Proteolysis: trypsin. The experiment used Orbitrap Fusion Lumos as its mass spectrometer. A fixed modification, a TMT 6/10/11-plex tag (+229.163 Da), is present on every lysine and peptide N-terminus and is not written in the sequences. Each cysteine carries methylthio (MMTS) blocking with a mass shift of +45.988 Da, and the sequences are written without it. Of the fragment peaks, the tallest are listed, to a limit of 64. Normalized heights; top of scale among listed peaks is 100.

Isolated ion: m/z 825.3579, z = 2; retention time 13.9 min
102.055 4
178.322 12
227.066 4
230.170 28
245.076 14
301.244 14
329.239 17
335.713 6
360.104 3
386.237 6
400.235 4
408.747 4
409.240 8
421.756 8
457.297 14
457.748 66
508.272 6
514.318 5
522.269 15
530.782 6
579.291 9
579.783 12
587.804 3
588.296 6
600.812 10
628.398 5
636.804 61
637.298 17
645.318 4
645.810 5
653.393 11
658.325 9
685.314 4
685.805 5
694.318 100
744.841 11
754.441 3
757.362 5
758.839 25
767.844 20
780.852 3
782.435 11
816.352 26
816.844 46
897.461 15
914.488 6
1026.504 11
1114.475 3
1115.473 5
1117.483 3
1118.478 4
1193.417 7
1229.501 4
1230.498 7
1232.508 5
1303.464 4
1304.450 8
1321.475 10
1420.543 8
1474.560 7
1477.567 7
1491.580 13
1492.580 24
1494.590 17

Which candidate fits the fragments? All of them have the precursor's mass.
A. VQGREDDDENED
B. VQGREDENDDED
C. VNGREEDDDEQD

B - VQGREDENDDED. Series b and y, matched ions: 10 for A, 12 for B and 5 for C.

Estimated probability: 99%
Peak annotations:
  694.318 b10++
  457.748 b6++
  636.804 b9++
  816.844 parent-NH3++
  230.170 whole tag
  816.352 parent-H2O++
  758.839 b11++
  329.239 b1
  522.269 b7++
  897.461 b6-NH3
  457.297 b2
  245.076 y2-H2O
  301.244 a1
  782.435 b5-NH3
  1026.504 b7-NH3
  653.393 b4-NH3
  1321.475 y11
  579.291 b8++
  1304.450 y11-NH3
  1193.417 y10
  914.488 b6
  685.805 b10-NH3++
  514.318 b3
  1303.464 y11-H2O
  685.314 b10-H2O++
  102.055 Imm-E
  360.104 y3-H2O